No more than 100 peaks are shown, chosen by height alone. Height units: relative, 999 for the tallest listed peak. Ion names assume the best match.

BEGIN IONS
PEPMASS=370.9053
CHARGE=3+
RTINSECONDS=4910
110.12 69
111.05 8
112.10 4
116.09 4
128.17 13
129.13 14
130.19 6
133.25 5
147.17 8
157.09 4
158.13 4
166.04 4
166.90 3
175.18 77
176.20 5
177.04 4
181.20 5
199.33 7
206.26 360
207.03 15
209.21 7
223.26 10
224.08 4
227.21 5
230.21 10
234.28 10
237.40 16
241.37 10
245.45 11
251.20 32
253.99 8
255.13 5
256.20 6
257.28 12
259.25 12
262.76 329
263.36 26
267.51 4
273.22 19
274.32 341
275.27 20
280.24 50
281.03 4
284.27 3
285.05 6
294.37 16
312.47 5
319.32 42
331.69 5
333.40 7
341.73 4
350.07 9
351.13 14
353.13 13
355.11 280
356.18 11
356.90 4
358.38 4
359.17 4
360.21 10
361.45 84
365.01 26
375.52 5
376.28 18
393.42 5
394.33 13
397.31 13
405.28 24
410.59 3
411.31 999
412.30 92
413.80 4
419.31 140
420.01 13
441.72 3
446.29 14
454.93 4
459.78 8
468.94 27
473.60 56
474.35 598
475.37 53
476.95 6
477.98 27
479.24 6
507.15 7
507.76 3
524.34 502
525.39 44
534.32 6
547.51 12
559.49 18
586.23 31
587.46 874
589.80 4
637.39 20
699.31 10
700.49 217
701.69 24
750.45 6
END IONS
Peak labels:
110.12: Imm-H
175.18: y(1)
206.26: y(3)++
262.76: y(4)++
274.32: y(2)
319.32: y(5)++
361.45: b(1)
365.01: parent-H2O+++
411.31: y(3)
412.30: y(3) M+1
419.31: b(5)++
468.94: b(6)++
474.35: b(2)
475.37: b(2) M+1
524.34: y(4)
525.39: y(4) M+1
587.46: b(3)
637.39: y(5)
700.49: b(4)
Interpretation: [TMT6plex]-MLILHVR [99%]
Molecular formula: C48[13C]4H92N13[15N]O10S
Explained intensity: 81%
Bond coverage: 6 of 6
Neutral mass: 1109.694 Da
Specificity: one end was not made by the enzyme
Order not shown by the fragments: none

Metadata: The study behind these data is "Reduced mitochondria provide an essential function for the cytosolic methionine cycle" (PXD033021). Organism of origin: Paratrimastix pyriformis. Sample conditions: material: cells; tmt channels: differential centrifugation subcellular fractions (LOPIT). Enzymatic digestion was performed using trypsin. Spectra were acquired by CID fragmentation; the instrument was Orbitrap Fusion. Fragment tolerance: 0.5 m/z.